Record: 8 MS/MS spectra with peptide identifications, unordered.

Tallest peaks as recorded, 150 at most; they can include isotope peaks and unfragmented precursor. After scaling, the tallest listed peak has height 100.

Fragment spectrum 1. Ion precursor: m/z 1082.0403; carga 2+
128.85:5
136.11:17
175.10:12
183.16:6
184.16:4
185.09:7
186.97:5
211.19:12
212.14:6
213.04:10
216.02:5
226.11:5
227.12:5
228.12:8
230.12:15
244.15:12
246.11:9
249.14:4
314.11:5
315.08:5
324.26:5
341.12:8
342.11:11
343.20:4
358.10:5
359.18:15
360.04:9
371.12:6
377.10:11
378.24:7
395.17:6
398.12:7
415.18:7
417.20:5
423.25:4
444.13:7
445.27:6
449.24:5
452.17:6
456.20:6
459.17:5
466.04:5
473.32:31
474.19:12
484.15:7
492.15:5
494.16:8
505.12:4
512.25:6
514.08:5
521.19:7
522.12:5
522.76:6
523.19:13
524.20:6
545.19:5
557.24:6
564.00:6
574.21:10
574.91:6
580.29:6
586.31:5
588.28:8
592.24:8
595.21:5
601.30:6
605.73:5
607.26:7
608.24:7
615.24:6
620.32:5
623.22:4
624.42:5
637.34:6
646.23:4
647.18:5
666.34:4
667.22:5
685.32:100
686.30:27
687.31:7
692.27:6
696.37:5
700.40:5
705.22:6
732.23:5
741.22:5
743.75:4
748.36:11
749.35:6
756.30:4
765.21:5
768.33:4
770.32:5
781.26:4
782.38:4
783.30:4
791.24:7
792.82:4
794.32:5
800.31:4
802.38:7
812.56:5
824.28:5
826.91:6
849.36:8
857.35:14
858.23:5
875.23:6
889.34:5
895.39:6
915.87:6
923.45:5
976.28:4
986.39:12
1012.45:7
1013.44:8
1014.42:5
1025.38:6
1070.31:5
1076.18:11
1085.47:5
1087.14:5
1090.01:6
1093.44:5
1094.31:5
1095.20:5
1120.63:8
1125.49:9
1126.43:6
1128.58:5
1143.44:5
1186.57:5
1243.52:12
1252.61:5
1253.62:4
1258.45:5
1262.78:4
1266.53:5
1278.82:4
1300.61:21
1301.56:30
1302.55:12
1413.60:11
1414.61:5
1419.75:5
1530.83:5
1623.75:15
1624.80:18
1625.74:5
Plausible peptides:
#1 QTFYPLLGGTVEGDPDNALR, almost certain, 99%
Peak labels: 175.10 [y1 +R] | 359.18 [y3 +AL] | 473.32 [y4 +N] | 588.28 [y5 +D] | 685.32 [y6 +P] | 800.31 [y7 +D] | 857.35 [y8 +G] | 986.39 [y9 +E] | 1085.47 [y10 +V] | 1186.57 [y11 +T] | 1243.52 [y12 +G] | 1300.61 [y13 +G] | 1413.60 [y14 +L] | 1623.75 [y16 +PL] | 230.12 [b2 +QT] | 377.10 [b3 +F] | 637.34 [b5 +YP] | 341.12 [y3-H2O] | 342.11 [y3-NH3] | 456.20 [y4-NH3] | 783.30 [y7-NH3] | 213.04 [b2-NH3] | 523.19 [b4-NH3] | 620.32 [b5-NH3] | 732.23 [b6-H2O] | 512.25 [a4] | 136.11 [imm Y] | 474.19 [y4 isotope] | 686.30 [y6 isotope] | 858.23 [y8 isotope] | 1414.61 [y14 isotope] | 1624.80 [y16 isotope]

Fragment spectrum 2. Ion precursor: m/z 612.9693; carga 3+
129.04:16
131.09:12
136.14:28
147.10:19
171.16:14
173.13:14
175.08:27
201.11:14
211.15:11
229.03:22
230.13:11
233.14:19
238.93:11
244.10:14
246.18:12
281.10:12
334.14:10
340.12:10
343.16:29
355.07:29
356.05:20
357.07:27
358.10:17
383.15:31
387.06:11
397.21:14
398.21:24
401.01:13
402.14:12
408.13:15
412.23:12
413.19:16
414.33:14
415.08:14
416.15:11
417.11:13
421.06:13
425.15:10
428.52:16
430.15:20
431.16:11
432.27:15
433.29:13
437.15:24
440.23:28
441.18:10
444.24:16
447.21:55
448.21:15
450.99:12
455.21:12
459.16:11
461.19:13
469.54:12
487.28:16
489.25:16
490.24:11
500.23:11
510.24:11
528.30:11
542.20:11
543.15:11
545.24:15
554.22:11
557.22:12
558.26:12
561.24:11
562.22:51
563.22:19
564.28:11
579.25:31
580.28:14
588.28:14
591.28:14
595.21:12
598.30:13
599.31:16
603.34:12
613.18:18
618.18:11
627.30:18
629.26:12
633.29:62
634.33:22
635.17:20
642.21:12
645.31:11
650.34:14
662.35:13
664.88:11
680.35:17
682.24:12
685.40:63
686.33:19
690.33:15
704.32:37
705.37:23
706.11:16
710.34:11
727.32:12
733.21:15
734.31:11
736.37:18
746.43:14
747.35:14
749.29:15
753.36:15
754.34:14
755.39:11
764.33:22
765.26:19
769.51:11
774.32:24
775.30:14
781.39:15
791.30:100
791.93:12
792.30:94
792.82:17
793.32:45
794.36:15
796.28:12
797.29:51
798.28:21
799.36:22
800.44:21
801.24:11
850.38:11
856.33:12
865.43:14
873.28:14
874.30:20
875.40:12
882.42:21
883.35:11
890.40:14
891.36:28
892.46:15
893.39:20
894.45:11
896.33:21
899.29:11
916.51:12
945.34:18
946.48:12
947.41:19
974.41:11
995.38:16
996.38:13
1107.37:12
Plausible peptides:
#1 YTHGYGLVM(+15.99)NPVNEVK, almost certain, 99%
Peak labels: 147.10 [y1 +K] | 246.18 [y2 +V] | 489.25 [y4 +NE] | 588.28 [y5 +V] | 685.40 [y6 +P] | 799.36 [y7 +N] | 459.16 [b4] | 891.36 [b8] | 686.33 [y6 isotope] | 892.46 [b8 isotope]

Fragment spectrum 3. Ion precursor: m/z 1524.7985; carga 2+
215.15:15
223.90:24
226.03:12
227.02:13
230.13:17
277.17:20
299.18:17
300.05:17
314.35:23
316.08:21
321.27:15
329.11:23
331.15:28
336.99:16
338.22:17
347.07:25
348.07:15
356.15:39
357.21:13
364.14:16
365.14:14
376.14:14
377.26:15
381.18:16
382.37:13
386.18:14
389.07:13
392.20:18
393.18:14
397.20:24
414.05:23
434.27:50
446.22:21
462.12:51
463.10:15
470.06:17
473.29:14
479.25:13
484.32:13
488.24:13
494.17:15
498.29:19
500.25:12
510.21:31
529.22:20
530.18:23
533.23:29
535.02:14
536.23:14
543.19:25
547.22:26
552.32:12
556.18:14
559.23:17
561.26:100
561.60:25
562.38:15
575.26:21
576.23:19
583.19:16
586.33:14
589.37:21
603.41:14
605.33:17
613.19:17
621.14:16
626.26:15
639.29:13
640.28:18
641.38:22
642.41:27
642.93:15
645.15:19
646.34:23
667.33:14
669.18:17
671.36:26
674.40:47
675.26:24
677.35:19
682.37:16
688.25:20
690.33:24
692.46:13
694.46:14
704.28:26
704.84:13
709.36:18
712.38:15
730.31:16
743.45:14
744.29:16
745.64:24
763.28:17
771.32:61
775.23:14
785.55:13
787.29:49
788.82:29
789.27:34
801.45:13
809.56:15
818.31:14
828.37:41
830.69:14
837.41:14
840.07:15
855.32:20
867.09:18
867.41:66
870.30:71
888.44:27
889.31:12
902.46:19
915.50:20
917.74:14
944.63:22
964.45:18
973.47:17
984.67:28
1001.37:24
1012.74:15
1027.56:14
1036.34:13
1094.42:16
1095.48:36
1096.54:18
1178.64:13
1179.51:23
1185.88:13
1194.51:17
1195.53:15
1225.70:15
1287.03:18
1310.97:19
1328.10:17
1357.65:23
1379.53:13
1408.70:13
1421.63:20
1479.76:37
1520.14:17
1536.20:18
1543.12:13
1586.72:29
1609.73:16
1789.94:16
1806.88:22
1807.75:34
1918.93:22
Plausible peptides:
#1 VDLPSGGYVIIQPTEALTVIDVNSGSFTR, highly likely, 90%
Peak labels: 510.21 [y4] | 867.41 [y8] | 1095.48 [y10 +ID] | 1194.51 [y11 +V] | 1408.70 [y13 +LT] | 1479.76 [y14 +A] | 1806.88 [y17 +PTE] | 215.15 [b2 +VD] | 626.26 [b7] | 789.27 [b8 +Y] | 888.44 [b9 +V] | 1001.37 [b10 +I] | 964.45 [y9-H2O] | 494.17 [b5-H2O] | 771.32 [b8-H2O] | 870.30 [b9-H2O] | 1225.70 [b12-NH3] | 397.20 [a4] | 484.32 [a5] | 973.47 [a10] | 889.31 [b9 isotope] | 1195.53 [y11 isotope]

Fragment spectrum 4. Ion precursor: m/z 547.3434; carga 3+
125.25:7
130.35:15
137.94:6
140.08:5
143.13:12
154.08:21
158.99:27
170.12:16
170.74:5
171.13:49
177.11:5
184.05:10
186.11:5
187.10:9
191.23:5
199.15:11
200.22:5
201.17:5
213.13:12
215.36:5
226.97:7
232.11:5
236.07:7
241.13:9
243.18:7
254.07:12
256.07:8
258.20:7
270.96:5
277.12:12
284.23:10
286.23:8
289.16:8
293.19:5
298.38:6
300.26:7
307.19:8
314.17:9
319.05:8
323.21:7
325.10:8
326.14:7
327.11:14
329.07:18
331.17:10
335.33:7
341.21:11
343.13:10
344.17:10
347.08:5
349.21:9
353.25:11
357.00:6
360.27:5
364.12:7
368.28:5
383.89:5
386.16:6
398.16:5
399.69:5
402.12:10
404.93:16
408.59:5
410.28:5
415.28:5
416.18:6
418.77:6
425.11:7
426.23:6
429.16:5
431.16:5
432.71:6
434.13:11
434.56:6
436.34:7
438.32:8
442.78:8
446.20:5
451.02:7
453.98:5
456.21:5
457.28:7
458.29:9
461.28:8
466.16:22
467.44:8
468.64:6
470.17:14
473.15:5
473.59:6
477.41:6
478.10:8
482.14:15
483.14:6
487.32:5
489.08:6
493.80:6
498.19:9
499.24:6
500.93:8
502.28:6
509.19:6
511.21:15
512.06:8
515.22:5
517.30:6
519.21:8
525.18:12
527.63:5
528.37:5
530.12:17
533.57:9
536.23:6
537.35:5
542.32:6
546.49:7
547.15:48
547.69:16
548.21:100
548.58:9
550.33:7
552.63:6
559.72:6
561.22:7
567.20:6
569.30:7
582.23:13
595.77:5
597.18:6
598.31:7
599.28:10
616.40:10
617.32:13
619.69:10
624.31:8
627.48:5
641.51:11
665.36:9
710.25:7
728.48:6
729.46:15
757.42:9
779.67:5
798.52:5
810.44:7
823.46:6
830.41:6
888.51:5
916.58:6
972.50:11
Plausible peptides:
#1 AVILATVGWLVATVVK, almost certain, 99%
Peak labels: 446.20 [y4] | 517.30 [y5 +A] | 616.40 [y6 +V] | 729.46 [y7 +L] | 458.29 [y8++ +W] | 972.50 [y9 +G] | 171.13 [b2 +AV] | 284.23 [b3 +I] | 569.30 [b6 +LAT] | 158.99 [imm W]

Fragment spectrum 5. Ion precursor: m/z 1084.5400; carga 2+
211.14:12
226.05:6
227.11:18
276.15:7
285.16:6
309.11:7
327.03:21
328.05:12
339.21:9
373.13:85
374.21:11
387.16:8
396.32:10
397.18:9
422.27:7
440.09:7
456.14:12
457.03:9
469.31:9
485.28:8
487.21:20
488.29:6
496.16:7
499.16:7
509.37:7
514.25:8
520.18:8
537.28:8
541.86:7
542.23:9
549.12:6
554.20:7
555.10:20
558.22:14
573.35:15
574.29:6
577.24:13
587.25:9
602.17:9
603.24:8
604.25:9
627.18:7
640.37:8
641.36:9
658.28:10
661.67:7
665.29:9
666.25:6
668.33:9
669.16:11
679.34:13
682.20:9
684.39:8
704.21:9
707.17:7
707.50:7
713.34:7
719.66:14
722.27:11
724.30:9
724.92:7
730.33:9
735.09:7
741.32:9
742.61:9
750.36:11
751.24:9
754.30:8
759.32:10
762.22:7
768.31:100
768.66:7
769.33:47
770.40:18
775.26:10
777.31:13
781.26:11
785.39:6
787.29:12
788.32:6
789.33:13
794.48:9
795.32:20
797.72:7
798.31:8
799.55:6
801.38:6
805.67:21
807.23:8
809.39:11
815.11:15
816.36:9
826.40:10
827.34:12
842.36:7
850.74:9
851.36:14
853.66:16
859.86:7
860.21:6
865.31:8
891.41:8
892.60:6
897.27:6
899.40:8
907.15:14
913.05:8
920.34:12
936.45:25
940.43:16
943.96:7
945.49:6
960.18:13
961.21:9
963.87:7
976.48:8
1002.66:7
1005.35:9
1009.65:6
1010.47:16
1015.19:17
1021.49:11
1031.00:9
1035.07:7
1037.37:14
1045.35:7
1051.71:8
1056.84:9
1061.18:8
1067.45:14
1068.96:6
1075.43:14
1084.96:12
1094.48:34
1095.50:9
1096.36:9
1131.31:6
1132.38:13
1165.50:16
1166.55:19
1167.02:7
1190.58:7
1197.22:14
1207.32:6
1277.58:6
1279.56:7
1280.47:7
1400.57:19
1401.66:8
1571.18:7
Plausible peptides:
#1 IPQM(+15.99)TVM(+15.99)GIAGPGDPLANPEK, almost certain, 99%
Peak labels: 276.15 [y2 +EK] | 373.13 [y3 +P] | 487.21 [y4 +N] | 558.22 [y5 +A] | 768.31 [y7 +PL] | 940.43 [y9 +GD] | 1037.37 [y10 +P] | 1094.48 [y11 +G] | 1165.50 [y12 +A] | 211.14 [b2 +IP] | 339.21 [b3 +Q] | 587.25 [b5 +M(+15.99)T] | 1400.57 [b14] | 750.36 [y7-H2O] | 668.33 [b6-H2O] | 816.36 [b7-NH3] | 658.28 [a6] | 1075.43 [precursor-H2O++] | 374.21 [y3 isotope] | 488.29 [y4 isotope] | 1095.50 [y11 isotope] | 1401.66 [b14 isotope]

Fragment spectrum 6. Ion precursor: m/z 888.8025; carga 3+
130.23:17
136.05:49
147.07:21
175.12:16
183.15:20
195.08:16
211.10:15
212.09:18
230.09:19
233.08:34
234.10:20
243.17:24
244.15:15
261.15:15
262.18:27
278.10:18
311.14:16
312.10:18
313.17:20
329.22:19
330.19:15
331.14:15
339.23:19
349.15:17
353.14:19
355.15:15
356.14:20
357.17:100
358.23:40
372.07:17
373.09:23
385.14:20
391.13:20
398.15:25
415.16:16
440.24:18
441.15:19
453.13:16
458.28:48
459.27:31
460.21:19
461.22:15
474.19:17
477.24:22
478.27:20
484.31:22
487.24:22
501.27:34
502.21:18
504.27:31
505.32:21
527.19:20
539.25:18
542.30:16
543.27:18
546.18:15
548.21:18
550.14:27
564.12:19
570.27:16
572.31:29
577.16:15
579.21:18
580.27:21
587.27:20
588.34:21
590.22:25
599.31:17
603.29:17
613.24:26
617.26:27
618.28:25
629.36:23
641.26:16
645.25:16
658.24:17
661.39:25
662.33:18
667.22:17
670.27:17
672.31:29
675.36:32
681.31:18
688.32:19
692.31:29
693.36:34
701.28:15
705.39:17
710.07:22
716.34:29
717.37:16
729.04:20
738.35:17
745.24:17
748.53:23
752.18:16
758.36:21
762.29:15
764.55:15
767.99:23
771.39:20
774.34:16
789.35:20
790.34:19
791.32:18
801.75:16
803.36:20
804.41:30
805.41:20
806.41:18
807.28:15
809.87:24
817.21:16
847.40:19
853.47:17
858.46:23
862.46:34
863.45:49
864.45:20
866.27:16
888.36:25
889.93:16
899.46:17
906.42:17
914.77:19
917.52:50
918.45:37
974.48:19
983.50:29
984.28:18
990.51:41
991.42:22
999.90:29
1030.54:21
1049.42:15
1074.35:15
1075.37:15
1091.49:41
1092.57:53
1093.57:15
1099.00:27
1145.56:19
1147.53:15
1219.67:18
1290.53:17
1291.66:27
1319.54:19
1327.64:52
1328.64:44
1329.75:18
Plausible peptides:
#1 IENFLGSNSEVALAQTQGLSFTPLK, almost certain, 99%
Peak labels: 147.07 [y1 +K] | 458.28 [y4 +TPL] | 692.31 [y6 +SF] | 805.41 [y7 +L] | 862.46 [y8 +G] | 990.51 [y9 +Q] | 1219.67 [y11 +QT] | 504.27 [b4] | 617.26 [b5 +L] | 1030.54 [b20++] | 440.24 [y4-H2O] | 587.27 [y5-H2O] | 588.34 [y5-NH3] | 675.36 [y6-NH3] | 599.31 [b5-H2O] | 243.17 [b2 or y2-NH3] | 339.23 [y3-H2O or b3-H2O] | 357.17 [y3 or b3] | 1091.49 [b10 or y10] | 991.42 [y9 isotope]

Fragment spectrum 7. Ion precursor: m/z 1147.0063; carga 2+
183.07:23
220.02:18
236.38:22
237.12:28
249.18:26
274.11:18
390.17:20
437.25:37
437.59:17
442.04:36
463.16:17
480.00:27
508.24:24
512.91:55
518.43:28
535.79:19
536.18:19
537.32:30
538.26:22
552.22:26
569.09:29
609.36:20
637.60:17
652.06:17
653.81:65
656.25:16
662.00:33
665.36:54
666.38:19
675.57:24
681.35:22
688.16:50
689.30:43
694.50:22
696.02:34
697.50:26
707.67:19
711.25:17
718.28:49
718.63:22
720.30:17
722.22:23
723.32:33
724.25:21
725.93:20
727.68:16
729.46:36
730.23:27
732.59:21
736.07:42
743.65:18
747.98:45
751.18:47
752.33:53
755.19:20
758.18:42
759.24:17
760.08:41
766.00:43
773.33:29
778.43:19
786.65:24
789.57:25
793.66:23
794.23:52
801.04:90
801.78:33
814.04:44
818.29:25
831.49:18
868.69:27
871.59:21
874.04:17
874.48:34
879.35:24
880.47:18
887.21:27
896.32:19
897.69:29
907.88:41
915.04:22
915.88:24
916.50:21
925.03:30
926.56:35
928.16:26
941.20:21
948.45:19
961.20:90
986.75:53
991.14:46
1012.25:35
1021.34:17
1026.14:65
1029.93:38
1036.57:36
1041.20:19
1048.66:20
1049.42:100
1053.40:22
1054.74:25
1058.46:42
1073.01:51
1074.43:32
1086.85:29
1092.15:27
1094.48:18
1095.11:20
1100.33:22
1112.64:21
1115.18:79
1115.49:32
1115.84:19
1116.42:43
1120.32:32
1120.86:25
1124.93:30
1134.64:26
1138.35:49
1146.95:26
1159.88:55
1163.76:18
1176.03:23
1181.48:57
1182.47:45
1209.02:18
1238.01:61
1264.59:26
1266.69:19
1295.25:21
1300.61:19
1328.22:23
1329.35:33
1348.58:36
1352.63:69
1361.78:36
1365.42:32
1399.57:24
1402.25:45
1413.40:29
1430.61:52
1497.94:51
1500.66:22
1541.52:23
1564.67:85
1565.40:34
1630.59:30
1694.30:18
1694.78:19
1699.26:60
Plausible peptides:
#1 IGEVHEGAATTDFM(+15.99)EQEQER, highly likely, 90%
Peak labels: 818.29 [y6] | 1112.64 [y8 +FM(+15.99)] | 1500.66 [y12] | 879.35 [y15++ +EGA] | 536.18 [b5] | 665.36 [b6 +E] | 722.22 [b7 +G] | 1181.48 [b12] | 1094.48 [y8-H2O] | 508.24 [a5] | 1138.35 [precursor-H2O++] | 666.38 [b6 isotope] | 1182.47 [b12 isotope]

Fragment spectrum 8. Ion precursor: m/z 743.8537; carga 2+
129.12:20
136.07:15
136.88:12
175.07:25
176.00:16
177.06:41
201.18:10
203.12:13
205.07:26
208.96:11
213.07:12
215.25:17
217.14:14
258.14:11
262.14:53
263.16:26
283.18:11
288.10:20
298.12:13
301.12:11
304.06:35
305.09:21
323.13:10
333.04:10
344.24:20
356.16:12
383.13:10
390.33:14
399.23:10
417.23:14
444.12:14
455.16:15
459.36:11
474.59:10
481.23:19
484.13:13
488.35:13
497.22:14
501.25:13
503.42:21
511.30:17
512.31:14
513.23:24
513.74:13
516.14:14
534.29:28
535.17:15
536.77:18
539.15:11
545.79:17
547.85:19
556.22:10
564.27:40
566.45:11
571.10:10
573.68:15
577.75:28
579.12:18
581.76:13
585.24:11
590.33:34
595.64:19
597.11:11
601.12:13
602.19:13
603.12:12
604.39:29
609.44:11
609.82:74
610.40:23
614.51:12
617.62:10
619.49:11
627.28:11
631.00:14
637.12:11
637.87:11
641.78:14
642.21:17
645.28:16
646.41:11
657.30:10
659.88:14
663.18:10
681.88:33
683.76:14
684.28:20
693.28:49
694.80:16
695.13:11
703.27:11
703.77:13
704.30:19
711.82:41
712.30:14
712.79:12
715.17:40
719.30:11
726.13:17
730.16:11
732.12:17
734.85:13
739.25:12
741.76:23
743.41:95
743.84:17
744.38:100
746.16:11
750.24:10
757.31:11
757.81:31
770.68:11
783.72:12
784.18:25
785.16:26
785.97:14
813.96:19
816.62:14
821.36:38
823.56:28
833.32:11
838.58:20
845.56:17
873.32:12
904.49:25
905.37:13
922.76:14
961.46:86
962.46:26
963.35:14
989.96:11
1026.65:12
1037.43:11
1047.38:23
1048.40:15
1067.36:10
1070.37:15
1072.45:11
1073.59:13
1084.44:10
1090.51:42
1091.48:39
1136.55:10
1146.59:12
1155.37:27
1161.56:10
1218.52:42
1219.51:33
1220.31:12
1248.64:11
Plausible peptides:
#1 GFGAEGM(+15.99)KEFIER, almost certain, 99%
Peak labels: 175.07 [y1 +R] | 304.06 [y2 +E] | 417.23 [y3 +I] | 564.27 [y4 +F] | 693.28 [y5 +E] | 821.36 [y6 +K] | 577.75 [y9++ +EGM(+15.99)] | 715.17 [y12++ +FGA] | 205.07 [b2 +GF] | 262.14 [b3 +G] | 333.04 [b4 +A] | 1070.37 [b10] | 444.12 [b5-H2O] | 177.06 [a2] | 734.85 [precursor-H2O++]

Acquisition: Sample source (organism): Trichodesmium erythraeum IMS101. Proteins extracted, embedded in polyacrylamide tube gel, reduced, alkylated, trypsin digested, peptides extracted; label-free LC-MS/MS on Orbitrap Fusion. Sample details: strain: IMS101. Cleaved with trypsin. Spectrometer: Orbitrap Fusion. Fragment tolerance: 0.5 m/z.